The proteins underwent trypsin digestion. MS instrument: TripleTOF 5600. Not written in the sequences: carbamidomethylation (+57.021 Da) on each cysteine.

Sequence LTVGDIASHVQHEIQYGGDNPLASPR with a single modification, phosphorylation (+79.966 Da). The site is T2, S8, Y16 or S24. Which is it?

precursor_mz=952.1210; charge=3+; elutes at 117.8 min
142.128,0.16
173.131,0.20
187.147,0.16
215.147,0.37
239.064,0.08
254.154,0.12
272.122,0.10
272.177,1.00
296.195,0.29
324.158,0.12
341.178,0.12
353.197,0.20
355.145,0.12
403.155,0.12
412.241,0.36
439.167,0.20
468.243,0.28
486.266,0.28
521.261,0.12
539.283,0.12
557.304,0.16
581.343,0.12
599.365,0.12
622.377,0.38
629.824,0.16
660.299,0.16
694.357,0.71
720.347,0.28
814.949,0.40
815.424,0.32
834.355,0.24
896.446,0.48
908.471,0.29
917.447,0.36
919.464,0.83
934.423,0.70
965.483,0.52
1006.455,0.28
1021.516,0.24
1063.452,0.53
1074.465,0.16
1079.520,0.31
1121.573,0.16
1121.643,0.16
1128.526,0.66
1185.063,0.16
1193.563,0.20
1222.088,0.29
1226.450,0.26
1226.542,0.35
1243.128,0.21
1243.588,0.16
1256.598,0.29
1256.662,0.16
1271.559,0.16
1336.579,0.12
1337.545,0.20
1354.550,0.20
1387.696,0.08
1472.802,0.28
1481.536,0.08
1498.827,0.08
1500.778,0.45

Site: S24. Peptide: LTVGDIASHVQHEIQYGGDNPLAS(ph)PR. S24, not Y16, is consistent with y6 at 720.347, b16 2+ at 896.446 and y10 at 1063.452. A modification at S24 accounts for b16 2+ at 896.446, y10 at 1063.452 and b14 at 1500.778, whereas one at S8 does not. S24, not T2, is consistent with b16 2+ at 896.446, y10 at 1063.452 and b14 at 1500.778.

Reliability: very strong, 99%
Peak identities: 187.15 a2; 272.18 y2; 296.20 b3-H2O; 439.17 y3; 468.24 b5-H2O; 622.38 y6-H3PO4; 629.82 b12 2+; 694.36 b13 2+; 720.35 y6; 896.45 b16 2+; 908.47 y9-H3PO4; 919.46 prec-H3PO4 3+; 965.48 y10-H3PO4; 1006.46 y9; 1063.45 y10; 1079.52 y20-H3PO4 2+; 1121.57 b11; 1128.53 y20 2+; 1185.06 y21 2+; 1193.56 y22-H3PO4 2+; 1222.09 y23-H3PO4 2+; 1226.54 y11; 1243.13 b24-H3PO4 2+; 1256.60 y12-H3PO4; 1336.58 y12-H2O; 1337.55 y12-NH3; 1387.70 b13; 1500.78 b14